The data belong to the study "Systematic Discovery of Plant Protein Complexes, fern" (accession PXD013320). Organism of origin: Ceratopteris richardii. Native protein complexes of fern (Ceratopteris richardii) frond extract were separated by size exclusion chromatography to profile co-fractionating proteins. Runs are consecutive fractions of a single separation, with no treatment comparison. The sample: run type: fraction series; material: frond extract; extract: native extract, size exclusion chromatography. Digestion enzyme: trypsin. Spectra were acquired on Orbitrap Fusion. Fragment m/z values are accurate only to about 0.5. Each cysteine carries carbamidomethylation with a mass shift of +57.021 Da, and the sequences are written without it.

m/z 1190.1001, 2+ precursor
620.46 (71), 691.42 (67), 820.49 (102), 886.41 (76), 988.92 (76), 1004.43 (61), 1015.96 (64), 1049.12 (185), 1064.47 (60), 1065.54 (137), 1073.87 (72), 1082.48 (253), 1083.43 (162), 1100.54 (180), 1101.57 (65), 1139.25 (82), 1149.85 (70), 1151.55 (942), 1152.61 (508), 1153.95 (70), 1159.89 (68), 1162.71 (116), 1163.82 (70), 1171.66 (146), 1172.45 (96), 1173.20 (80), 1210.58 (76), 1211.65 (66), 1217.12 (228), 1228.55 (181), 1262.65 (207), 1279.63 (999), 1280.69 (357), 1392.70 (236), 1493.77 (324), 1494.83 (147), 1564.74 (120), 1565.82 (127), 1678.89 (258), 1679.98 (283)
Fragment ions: y_5 = 620.46, y_6 +A = 691.42, y_7 +E = 820.49, y_10 +PYA = 1151.55, y_11 +Q = 1279.63, y_12 +I = 1392.70, y_13 +T = 1493.77, y_14 +A = 1564.74, y_15 +N = 1678.89, b_9 = 886.41, b_11 +TI = 1100.54, b_12 +Q = 1228.55, y_11-NH3 = 1262.65, b_11-H2O = 1082.48, b_12-H2O = 1210.58, b_11-H2O M+1 = 1083.43, b_11 M+1 = 1101.57, y_10 M+1 = 1152.61, y_11 M+1 = 1280.69, y_13 M+1 = 1494.83, y_14 M+1 = 1565.82, y_15 M+1 = 1679.98
Leading candidate: VDSATNINATIQPYAEAFGLQR - near certain, 99%
PTMs: none | Molecular formula: C104H163N29O35 | Calculated monoisotopic mass: 2378.1866 Da | Explained intensity: 77% | Bonds covered: 9 of 21 | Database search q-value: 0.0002 | Source protein: Chlorophyll a-b binding protein, chloroplastic (KP509_22G069400, A0A8T2S7A4) | Protein positions: 120-141 | Precursor neutral mass: 2378.186 Da | Order not shown by the fragments: V1-I7, P13-A15, F18-R22